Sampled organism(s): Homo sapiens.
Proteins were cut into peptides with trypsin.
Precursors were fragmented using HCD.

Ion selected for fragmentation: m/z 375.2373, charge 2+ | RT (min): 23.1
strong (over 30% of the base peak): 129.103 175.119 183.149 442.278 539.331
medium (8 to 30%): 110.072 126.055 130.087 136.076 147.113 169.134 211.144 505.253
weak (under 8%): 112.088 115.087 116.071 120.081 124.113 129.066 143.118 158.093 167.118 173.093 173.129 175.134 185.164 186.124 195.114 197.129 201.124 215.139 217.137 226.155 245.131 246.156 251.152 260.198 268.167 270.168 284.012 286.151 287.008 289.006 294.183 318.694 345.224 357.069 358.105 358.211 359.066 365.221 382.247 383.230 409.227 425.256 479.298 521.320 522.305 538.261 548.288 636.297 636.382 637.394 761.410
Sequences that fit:
* LPPPVAR | 0.99
Elemental formula: C35H60N10O8
Explained intensity: 58%
Bonds covered: 6 of 6
Observed mass: 748.460 Da
Order not shown by the fragments: none
Peak assignments:
ion	m/z
immonium R-NH3	112.09
y1-NH3+	158.09
internal PP-CO	167.12
internal PV-CO	169.13
y1+	175.12
a2+	183.15
internal PP	195.11
internal PV	197.13
b2+	211.14
y2+	246.16
internal PVA	268.17
y5++	270.17
internal PPV	294.18
y6++	318.69
y3+	345.22
internal PPVA	365.22
y4+	442.28
y5-NH3+	522.31
y5+	539.33
y6+	636.38